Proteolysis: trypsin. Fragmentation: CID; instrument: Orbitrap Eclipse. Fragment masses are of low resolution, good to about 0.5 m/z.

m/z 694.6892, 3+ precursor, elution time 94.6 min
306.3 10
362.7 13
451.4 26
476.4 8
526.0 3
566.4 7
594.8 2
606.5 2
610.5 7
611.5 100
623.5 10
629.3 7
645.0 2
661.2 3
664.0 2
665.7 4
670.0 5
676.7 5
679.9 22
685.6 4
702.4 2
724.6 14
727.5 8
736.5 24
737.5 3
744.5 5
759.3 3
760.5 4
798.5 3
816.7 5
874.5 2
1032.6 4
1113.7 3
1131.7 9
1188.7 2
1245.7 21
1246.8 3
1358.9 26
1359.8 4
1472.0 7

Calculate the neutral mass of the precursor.
Mass (neutral) 2081.046 Da, computed as (m/z − 1.00728) × 3.

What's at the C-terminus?
K (lysine).

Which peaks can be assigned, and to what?
m/z 451.4: y1 +K[TMTpro]
m/z 611.5: y2 +C[Carbamidomethyl]
m/z 306.3: y2 2+
m/z 724.6: y3 +I
m/z 362.7: y3 2+
m/z 476.4: y6 2+ +GGL
m/z 526.0: y7 2+ +V
m/z 670.0: y9 2+ +C[Carbamidomethyl]Q
m/z 744.5: b7
m/z 1032.6: b9 +C[Carbamidomethyl]Q
m/z 1131.7: b10 +V
m/z 566.4: b10 2+
m/z 1188.7: b11 +G
m/z 1245.7: b12 +G
m/z 623.5: b12 2+
m/z 1358.9: b13 +L
m/z 679.9: b13 2+
m/z 1472.0: b14 +I
m/z 736.5: b14 2+
m/z 816.7: b15 2+ +C[Carbamidomethyl]
m/z 1113.7: b10-H2O
m/z 1246.8: b12 M+1
m/z 1359.8: b13 M+1

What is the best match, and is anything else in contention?
  LEGTDLDC[Carbamidomethyl]QVGGLIC[Carbamidomethyl]K[TMTpro] - 99%